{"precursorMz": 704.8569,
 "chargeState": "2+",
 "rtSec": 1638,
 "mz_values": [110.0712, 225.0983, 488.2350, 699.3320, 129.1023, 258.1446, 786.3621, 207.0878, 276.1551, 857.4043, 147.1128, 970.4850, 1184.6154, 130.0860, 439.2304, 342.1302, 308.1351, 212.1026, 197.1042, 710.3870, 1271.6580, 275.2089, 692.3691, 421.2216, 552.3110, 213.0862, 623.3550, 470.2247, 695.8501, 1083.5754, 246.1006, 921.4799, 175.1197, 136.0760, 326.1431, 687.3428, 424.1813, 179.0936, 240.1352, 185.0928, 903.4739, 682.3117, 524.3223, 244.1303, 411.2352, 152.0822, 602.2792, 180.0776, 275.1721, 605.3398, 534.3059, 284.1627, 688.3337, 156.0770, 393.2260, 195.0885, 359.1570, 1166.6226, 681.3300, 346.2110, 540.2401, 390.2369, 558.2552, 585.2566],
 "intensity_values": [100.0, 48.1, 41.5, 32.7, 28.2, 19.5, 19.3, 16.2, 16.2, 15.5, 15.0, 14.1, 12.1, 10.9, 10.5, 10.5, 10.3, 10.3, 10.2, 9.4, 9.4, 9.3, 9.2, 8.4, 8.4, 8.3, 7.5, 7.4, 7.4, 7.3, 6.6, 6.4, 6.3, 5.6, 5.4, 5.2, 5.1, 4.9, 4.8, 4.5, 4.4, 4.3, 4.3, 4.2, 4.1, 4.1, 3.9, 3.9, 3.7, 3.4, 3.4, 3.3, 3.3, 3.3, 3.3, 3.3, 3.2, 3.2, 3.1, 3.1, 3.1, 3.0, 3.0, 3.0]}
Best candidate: HSTILASPNPDEK - confident
Molecular formula: C60H97N17O22
Share of listed intensity explained: 86%
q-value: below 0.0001
Protein: Syntaxin-1A (STX1A, G1TDF1)
Location: 86-98
Precursor neutral mass: 1407.699 Da
Order taken from the database: P10-D11
Peaks accounted for: 110.0712 immonium H; 225.0983 b2; 488.2350 y4; 699.3320 y6; 129.1023 y1-H2O; 258.1446 y2-H2O; 786.3621 y7; 207.0878 b2-H2O; 276.1551 y2; 857.4043 y8; 147.1128 y1; 970.4850 y9; 1184.6154 y11; 130.0860 y1-NH3; 439.2304 b4; 342.1302 int PDE; 308.1351 b3-H2O; 212.1026 int PN; 197.1042 a2; 710.3870 b7; 1271.6580 y12; 692.3691 b7-H2O; 421.2216 b4-H2O; 552.3110 b5; 213.0862 int PD; 623.3550 b6; 470.2247 y4-H2O; 695.8501 precursor-H2O++; 1083.5754 y10; 921.4799 b9; 326.1431 b3; 424.1813 int PNPD; 185.0928 int SP; 903.4739 b9-H2O; 682.3117 y6-NH3; 524.3223 a5; 411.2352 a4; 602.2792 y5; 605.3398 b6-H2O; 534.3059 b5-H2O; 585.2566 y5-NH3

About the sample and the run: Sample from Oryctolagus cuniculus. Brain tissue EVs isolated by differential centrifugation and size exclusion chromatography; SDS solubilization, trypsin/LysC digestion, C18 desalting; nanoLC-MS/MS on Orbitrap Exploris 240, 110 min gradient, label-free. Proteins were digested with trypsin. Acquisition instrument: Orbitrap Exploris 240.